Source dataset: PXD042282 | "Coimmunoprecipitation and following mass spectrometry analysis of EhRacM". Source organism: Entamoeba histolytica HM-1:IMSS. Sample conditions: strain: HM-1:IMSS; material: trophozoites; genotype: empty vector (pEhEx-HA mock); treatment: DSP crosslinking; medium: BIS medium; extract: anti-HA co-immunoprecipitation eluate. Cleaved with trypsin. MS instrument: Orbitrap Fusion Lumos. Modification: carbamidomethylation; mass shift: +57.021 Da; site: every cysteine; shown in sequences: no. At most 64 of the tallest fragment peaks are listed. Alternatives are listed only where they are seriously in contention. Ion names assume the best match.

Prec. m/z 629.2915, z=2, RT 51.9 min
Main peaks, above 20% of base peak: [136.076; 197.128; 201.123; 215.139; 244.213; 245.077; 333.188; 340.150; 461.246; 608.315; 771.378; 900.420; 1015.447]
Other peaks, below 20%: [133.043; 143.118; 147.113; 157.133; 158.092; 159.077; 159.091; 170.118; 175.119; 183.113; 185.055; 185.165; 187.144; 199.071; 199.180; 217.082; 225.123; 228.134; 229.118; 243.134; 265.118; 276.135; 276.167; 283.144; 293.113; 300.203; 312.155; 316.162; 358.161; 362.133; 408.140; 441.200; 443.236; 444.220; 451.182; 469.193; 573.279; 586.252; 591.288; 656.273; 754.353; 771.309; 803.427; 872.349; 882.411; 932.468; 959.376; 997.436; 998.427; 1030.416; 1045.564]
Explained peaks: Y immonium = 136.08, y1-NH3 = 158.09, internal GT = 159.08, y1 = 175.12, internal ID-CO = 201.12, a2 = 215.14, internal DE-CO = 217.08, b2-H2O = 225.12, internal ID = 229.12, b2 = 243.13, internal DE = 245.08, internal EY-CO = 265.12, internal FQ = 276.14, y2 = 276.17, internal EY = 293.11, y3-NH3 = 316.16, y3 = 333.19, b3-H2O = 340.15, b3 = 358.16, internal DEY = 408.14, y4-H2O = 443.24, y4-NH3 = 444.22, y4 = 461.25, b4-H2O = 469.19, y5-NH3 = 591.29, y5 = 608.32, y6-NH3 = 754.35, y6 = 771.38, y7-H2O = 882.41, y7 = 900.42, y8-H2O = 997.44, y8-NH3 = 998.43, y8 = 1015.45
Candidate peptides:
- EIDEYFQGTR, confident
PTMs: none; Calculated monoisotopic mass: 1256.5673 Da; Error: +0.9 ppm; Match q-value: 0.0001; From protein: Uncharacterized protein (EHI_054670, C4M2I6); Taxon: Entamoeba histolytica; Order not shown by the fragments: E1-I2